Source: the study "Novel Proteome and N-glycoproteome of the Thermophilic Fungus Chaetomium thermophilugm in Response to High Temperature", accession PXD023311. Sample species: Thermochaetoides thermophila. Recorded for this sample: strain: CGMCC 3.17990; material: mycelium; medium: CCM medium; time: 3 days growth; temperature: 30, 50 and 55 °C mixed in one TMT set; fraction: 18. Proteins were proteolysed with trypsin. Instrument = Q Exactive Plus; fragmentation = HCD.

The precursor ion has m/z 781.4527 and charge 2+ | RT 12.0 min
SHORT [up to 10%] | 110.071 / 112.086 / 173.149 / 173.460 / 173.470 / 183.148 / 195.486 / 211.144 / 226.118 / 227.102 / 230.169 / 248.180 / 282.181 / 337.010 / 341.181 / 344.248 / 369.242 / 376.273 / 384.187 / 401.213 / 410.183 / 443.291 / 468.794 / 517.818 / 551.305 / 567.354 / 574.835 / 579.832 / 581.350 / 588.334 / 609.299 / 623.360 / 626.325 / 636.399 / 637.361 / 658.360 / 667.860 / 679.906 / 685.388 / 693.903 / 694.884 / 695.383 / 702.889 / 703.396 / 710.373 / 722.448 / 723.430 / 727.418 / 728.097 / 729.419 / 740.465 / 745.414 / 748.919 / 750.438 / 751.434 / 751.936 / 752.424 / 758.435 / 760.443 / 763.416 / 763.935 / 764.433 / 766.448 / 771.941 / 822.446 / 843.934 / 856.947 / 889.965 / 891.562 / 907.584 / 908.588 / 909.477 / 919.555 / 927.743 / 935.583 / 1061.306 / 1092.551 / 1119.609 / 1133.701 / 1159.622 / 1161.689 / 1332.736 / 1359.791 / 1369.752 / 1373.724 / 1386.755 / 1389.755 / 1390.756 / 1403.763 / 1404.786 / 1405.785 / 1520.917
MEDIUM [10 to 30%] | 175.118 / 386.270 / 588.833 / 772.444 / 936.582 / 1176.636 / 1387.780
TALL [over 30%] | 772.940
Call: (+229.16)-RGPLSPVPQPER
Match probability: 99%
Modifications: a TMT 6/10/11-plex tag on the N-terminus
Calculated mass: 1560.8939 Da
Bond coverage: 7 of 11
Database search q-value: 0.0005
Stretches of unproven order: P3-L4, P6-V7, P8-Q9, P10-E11
Peak annotations:
112.086 → R-NH3 immonium
175.118 → y1
183.148 → int. PL-CO
211.144 → int. PL
226.118 → int. PQ
227.102 → int. PE
230.169 → intact tag
384.187 → y3-NH3
386.270 → b1
401.213 → y3
443.291 → b2
468.794 → b7++
551.305 → y10-H2O++
581.350 → b9++
609.299 → y5-NH3
626.325 → y5
636.399 → b4-NH3
685.388 → b11-H2O++
722.448 → b5-H2O
723.430 → b5-NH3
740.465 → b5
772.444 → prec-H2O++
772.940 → prec-NH3++
822.446 → y7
908.588 → a7
909.477 → y8
919.555 → b7-NH3
936.582 → b7
1119.609 → y10
1133.701 → a9
1161.689 → b9
1176.636 → y11
1359.791 → a11
1387.780 → b11